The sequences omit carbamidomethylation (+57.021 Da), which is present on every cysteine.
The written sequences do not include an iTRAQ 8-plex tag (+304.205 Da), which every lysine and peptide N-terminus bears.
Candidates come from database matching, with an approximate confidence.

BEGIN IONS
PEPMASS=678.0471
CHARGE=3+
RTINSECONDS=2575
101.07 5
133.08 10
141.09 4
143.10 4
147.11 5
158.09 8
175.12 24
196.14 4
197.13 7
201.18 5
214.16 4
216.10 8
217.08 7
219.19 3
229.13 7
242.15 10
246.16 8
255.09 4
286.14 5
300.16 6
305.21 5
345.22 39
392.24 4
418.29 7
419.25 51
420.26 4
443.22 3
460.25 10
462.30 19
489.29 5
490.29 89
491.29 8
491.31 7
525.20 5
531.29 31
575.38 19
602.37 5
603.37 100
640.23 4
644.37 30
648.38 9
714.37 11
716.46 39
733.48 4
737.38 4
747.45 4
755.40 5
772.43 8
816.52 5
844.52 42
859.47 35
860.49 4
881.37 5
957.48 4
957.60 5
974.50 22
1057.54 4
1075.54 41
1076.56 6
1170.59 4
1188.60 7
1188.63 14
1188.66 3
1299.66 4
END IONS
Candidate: NALLQLTDSQIADVAR [high, 99%]
Error: -3.6 ppm
Matched intensity: 81%
Source protein: U5 small nuclear ribonucleoprotein 200 kDa helicase (Snrnp200, Q6P4T2)
Organism: Mus musculus
Order not shown by the fragments: none
Annotated peaks: Imm-Q = 101.07, y1-NH3 = 158.09, y1 = 175.12, internal LQ-CO = 214.16, internal SQ = 216.10, internal TD = 217.08, y2-NH3 = 229.13, internal LQ = 242.15, y2 = 246.16, internal ADV = 286.14, tag ion = 305.21, y3 = 345.22, b1 = 419.25, y4-NH3 = 443.22, y4 = 460.25, a2 = 462.30, b2 = 490.29, y5 = 531.29, a3 = 575.38, b3 = 603.37, y6 = 644.37, b4 = 716.46, y7-NH3 = 755.40, y7 = 772.43, b5 = 844.52, y8 = 859.47, y9-NH3 = 957.48, b6 = 957.60, y9 = 974.50, y10-H2O = 1057.54, y10 = 1075.54, y11-H2O = 1170.59, y11 = 1188.63, y12-NH3 = 1299.66

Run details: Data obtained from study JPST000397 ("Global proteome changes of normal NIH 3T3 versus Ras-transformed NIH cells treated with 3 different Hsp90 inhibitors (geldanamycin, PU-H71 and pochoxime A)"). Biological source: Mus musculus. The sample: material: cultured fibroblast cells; time: 24 h treatment; medium: DMEM with 10% fetal bovine serum; mixed in run: normal NIH-3T3 and Ras-transformed NIH-3T3 cells treated with vehicle (DMSO), geldanamycin, PU-H71 or pochoxime A. The sample was digested using trypsin. Run on TripleTOF 5600.